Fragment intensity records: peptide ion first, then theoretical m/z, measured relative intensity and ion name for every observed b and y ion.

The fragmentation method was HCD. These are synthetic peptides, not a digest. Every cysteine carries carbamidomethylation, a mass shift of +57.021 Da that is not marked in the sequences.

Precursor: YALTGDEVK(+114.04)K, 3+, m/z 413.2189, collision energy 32
147.11 [19] y1,
235.11 [92] b2,
348.19 [10] b3,
366.70 [6] y5^2+,
389.25 [100] y2,
395.21 [2] y6^2+,
445.73 [7] y7^2+,
449.24 [6] b4,
488.32 [35] y3,
506.26 [3] b5,
617.36 [20] y4,
621.29 [4] b6,
732.39 [44] y5,
789.41 [50] y6,
890.46 [42] y7

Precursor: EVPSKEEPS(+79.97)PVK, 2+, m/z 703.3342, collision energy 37
147.11 [100] y1,
229.12 [22] b2,
343.23 [64] y3,
589.28 [74] y10^2+,
607.29 [49] y5,
865.37 [21] y7,
993.47 [18] y8,
1177.55 [47] y10

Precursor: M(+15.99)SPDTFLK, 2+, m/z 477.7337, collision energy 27
147.11 [16] y1,
235.07 [40] b2,
260.20 [8] y2,
360.70 [29] y6^2+,
407.27 [5] y3,
508.31 [15] y4,
623.34 [13] y5,
720.39 [100] y6,
807.42 [13] y7

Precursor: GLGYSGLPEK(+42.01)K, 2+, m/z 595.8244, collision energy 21
147.11 [8] y1,
171.11 [18] b2,
228.13 [16] b3,
317.22 [7] y2,
391.20 [19] b4,
400.73 [3] y7^2+,
446.26 [2] y3,
478.23 [20] b5,
482.26 [13] y8^2+,
510.77 [25] y9^2+,
535.25 [5] b6,
543.31 [100] y4,
567.31 [5] y10^2+,
648.34 [29] b7,
656.40 [9] y5,
713.42 [46] y6,
800.45 [91] y7,
874.43 [3] b9,
963.51 [9] y8,
1020.54 [44] y9,
1044.54 [7] b10

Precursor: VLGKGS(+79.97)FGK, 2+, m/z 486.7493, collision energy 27
147.11 [8] y1,
204.13 [2] y2,
213.16 [41] b2,
270.18 [4] b3,
351.20 [12] y3,
380.67 [23] y7^2+,
398.28 [2] b4,
437.22 [59] y8^2+,
575.22 [6] y5,
703.32 [4] y6,
760.34 [100] y7,
826.39 [2] b8,
873.42 [16] y8

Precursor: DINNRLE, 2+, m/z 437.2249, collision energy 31
148.06 [6] y1,
229.12 [6] b2,
261.14 [1] y2,
417.25 [5] y3,
531.29 [15] y4,
613.31 [5] b5,
645.33 [100] y5,
726.39 [1] b6

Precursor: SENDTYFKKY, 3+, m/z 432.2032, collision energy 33
182.08 [78] y1,
217.08 [57] b2,
310.18 [100] y2,
331.12 [17] b3,
374.71 [11] y5^2+,
425.23 [23] y6^2+,
438.27 [38] y3,
482.74 [13] y7^2+,
539.76 [17] y8^2+,
585.34 [53] y4,
748.40 [26] y5,
849.45 [20] y6,
964.48 [12] y7

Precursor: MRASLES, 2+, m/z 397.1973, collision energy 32
106.05 [100] y1,
288.15 [13] b2,
359.19 [9] b3,
446.22 [73] b4,
559.30 [100] b5,
688.34 [56] b6

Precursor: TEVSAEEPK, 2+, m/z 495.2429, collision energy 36
147.11 [8] y1,
231.10 [90] b2,
244.17 [100] y2,
330.17 [3] b3,
373.21 [6] y3,
488.24 [2] b5,
502.25 [9] y4,
573.29 [16] y5,
660.32 [45] y6,
759.39 [36] y7,
888.43 [3] y8

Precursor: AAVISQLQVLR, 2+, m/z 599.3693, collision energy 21
143.08 [7] b2,
175.12 [14] y1,
242.15 [58] b3,
288.20 [15] y2,
355.23 [32] b4,
378.74 [2] y6^2+,
387.27 [16] y3,
422.26 [2] y7^2+,
442.27 [9] b5,
478.80 [21] y8^2+,
515.33 [25] y4,
528.33 [30] y9^2+,
563.85 [2] y10^2+,
570.32 [10] b6,
628.41 [22] y5,
683.41 [13] b7,
756.47 [20] y6,
811.47 [7] b8,
843.50 [100] y7,
910.54 [9] b9,
956.59 [49] y8,
1023.62 [6] b10,
1055.66 [4] y9

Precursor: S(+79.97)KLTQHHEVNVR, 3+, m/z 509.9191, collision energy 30
175.12 [5] y1,
377.20 [37] y6^2+,
388.23 [5] y3,
445.73 [18] y7^2+,
456.71 [1] b7^2+,
487.30 [16] y4,
509.76 [12] y8^2+,
560.29 [73] y9^2+,
616.34 [30] y5,
616.83 [100] y10^2+,
680.88 [4] y11^2+,
753.40 [18] y6,
775.35 [2] b6,
890.46 [4] y7

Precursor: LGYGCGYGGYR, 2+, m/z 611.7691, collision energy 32
171.11 [14] b2,
175.12 [8] y1,
334.18 [5] b3,
338.18 [2] y2,
391.20 [5] b4,
395.20 [6] y3,
416.67 [13] y7^2+,
445.18 [2] y8^2+,
452.23 [35] y4,
526.72 [12] y9^2+,
555.23 [3] y10^2+,
615.29 [18] y5,
672.31 [62] y6,
832.34 [36] y7,
889.36 [100] y8,
1052.43 [18] y9,
1109.45 [40] y10